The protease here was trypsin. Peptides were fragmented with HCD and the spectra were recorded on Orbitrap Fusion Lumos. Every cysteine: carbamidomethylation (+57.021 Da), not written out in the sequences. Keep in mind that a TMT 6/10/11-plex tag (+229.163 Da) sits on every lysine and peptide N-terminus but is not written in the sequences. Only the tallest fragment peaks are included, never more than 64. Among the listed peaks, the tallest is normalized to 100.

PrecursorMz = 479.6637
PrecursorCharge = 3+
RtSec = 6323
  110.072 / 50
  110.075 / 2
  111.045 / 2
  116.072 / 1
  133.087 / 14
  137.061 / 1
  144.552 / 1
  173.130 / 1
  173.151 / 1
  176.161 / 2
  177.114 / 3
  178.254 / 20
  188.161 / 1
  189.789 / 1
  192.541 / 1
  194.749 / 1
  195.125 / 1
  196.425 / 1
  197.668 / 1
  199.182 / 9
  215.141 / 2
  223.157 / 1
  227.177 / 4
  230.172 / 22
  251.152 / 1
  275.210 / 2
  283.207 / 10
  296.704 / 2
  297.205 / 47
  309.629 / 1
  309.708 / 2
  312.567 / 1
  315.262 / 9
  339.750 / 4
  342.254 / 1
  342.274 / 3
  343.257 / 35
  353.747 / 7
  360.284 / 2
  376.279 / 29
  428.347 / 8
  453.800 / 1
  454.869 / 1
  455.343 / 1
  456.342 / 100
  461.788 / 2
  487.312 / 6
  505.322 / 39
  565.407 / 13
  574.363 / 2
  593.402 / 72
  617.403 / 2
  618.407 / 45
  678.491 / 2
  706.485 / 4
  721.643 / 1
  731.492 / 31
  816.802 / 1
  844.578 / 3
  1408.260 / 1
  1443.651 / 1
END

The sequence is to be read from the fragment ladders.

With m/z 479.6637 and charge 3+, the precursor has a neutral mass of 1435.969 Da.

y series read C-terminus first; origin at water plus a proton (19.018):
y1 376.279: +357.261 = K(+229.16)
y2 505.322: +129.043 = E
y3 618.407: +113.085 = L/I
y4 731.492: +113.085 = L/I
y5 844.578: +113.086 = L/I
Subtract the last y ion from the whole peptide (MH+): 592.40 = an unread stretch

From the N-terminus, the b series, with one proton (1.007) as its origin:
b1 343.257: +342.250 = L/I with the terminal +229.16
b2 456.342: +113.085 = L/I
b3 593.402: +137.060 = H
b4 706.485: +113.083 = L/I

The matched peptide is LLHILLEK, calculated mass 1435.953 Da. These steps cannot tell L from I.

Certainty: almost certain
Fragment annotation: 376.279 -> y1, 505.322 -> y2, 618.407 -> y3, 309.708 -> y3^2, 731.492 -> y4, 844.578 -> y5, 343.257 -> b1, 456.342 -> b2, 593.402 -> b3, 297.205 -> b3^2, 706.485 -> b4, 353.747 -> b4^2, 487.312 -> y2-18, 315.262 -> a1, 428.347 -> a2, 565.407 -> a3, 678.491 -> a4, 199.182 -> int(IL-28), 223.157 -> int(LH-28), 227.177 -> int(IL), 251.152 -> int(LH), 110.072 -> immonium H, 230.172 -> intact tag